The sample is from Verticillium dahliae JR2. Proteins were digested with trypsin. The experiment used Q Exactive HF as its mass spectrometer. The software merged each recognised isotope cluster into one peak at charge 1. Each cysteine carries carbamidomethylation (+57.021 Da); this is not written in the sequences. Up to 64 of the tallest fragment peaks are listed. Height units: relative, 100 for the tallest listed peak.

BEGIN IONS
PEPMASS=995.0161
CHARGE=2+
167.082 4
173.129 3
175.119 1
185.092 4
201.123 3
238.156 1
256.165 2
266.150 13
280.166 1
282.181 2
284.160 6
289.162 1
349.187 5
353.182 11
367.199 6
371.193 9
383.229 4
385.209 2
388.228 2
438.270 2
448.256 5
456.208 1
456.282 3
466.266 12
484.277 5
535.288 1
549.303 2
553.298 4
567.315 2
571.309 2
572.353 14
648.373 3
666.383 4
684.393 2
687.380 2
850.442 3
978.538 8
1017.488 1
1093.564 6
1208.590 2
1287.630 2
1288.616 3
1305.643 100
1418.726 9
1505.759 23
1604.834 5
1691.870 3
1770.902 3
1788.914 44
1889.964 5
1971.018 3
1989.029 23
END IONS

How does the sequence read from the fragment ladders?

With a charge of 2+, the precursor at m/z 995.0161 amounts to 1988.018 Da as a neutral molecule.

In the y series, reading runs from the C-terminus and begins at water plus a proton (19.018):
y1 175.119: +156.101 = R
y2 289.162: +114.043 = N
y3 388.228: +99.066 = V
y5 572.353: +184.125 = a gap that fits A + L/I (order open)
y6 687.380: +115.027 = D
y7 850.442: +163.062 = Y
y8 978.538: +128.096 = K
y9 1093.564: +115.026 = D
y10 1208.590: +115.026 = D
y11 1305.643: +97.053 = P
y12 1418.726: +113.083 = L/I
y13 1505.759: +87.033 = S
y14 1604.834: +99.075 = V
y15 1691.870: +87.036 = S
y16 1788.914: +97.044 = P
y17 1889.964: +101.050 = T
MH+ - last y ion: 99.06 = V

From a start of one proton (1.007), the b ions read from the N-terminal end:
b2 201.123: +200.116 = a gap that fits L/I + S, or T + V (order open)
b4 385.209: +184.086 = a gap that fits P + S (order open)
b5 484.277: +99.068 = V
b6 571.309: +87.032 = S
b7 684.393: +113.084 = L/I

So far the sequence reads VTPSVSLPDDKYD{184.125}VNR, with masses in place of the unread parts. Read L as L or I.

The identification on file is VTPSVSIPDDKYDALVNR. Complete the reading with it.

AL weighs 184.121, for the gap of 184.125.
The whole peptide comes to 1988.021 Da, against 1988.018 measured.

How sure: 0.99
Fragment annotation: int(PS-H2O) at 167.082, a2 at 173.129, y1 at 175.119, int(PS) at 185.092, b2 at 201.123, int(PSV-H2O) at 266.150, b3-H2O at 280.166, int(PSV) at 284.160, y2 at 289.162, b4-H2O at 367.199, int(PSVS) at 371.193, b4 at 385.209, y3 at 388.228, int(PDDK) at 456.208, a5 at 456.282, b5-H2O at 466.266, b5 at 484.277, b6-H2O at 553.298, b6 at 571.309, y5 at 572.353, b7-H2O at 666.383, b7 at 684.393, y6 at 687.380, y7 at 850.442, y8 at 978.538, y9 at 1093.564, y10 at 1208.590, y11-H2O at 1287.630, y11-NH3 at 1288.616, y11 at 1305.643, y12 at 1418.726, y13 at 1505.759, y14 at 1604.834, y15 at 1691.870, y16-H2O at 1770.902, y16 at 1788.914, y17 at 1889.964, parent at 1989.029